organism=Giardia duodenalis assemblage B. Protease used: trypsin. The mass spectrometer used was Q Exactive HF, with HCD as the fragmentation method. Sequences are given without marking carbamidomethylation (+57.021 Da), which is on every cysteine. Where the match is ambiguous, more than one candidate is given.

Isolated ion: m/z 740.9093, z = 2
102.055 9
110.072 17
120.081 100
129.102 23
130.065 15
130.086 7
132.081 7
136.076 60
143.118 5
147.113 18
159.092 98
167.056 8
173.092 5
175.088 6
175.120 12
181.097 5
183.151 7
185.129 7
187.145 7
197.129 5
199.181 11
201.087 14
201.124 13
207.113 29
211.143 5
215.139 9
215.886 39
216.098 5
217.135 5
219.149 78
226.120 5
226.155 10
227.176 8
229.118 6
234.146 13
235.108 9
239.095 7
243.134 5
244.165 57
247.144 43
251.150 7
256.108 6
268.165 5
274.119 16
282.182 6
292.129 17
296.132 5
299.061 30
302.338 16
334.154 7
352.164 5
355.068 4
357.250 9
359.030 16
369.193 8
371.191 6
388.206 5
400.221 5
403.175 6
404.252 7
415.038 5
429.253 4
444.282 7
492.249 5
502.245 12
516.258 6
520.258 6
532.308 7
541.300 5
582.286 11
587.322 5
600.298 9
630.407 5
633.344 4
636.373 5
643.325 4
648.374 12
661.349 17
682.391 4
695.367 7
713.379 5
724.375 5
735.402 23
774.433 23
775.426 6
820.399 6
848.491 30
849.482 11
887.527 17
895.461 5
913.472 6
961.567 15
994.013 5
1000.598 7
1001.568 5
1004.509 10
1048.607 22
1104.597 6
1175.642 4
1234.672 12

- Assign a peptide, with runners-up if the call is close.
  VFWSILSGFSLPK
Posterior probability: 90%
Lower-ranked matches: nothing close

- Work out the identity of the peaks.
  F immonium	120.081
W immonium	159.092
a2	219.149
y2	244.165
b2	247.144
y8	848.491
FS-CO internal	207.113
y7	735.402
y1-H2O	129.102
y10	1048.607
y1	147.113
SGF internal	292.129
WS internal	274.119
y9	961.567
SI internal	201.124
y6	648.374
b4-H2O	502.245
y11	1234.672
IL-CO internal	199.181
y2-H2O	226.155
FS internal	235.108
y3	357.250
IL internal	227.176
y4	444.282
LP-CO internal	183.151
FW internal	334.154
y1-NH3	130.086
WS-H2O internal	256.108
b4	520.258
LP internal	211.143
b5	633.344

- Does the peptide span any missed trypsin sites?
  The peptide contains none.

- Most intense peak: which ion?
  What appears at m/z 120.081 is F immonium, namely the immonium ion of phenylalanine.

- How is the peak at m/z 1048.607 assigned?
  At m/z 1048.607: y10, corresponding to the last 10 residues (SILSGFSLPK), charge 1+.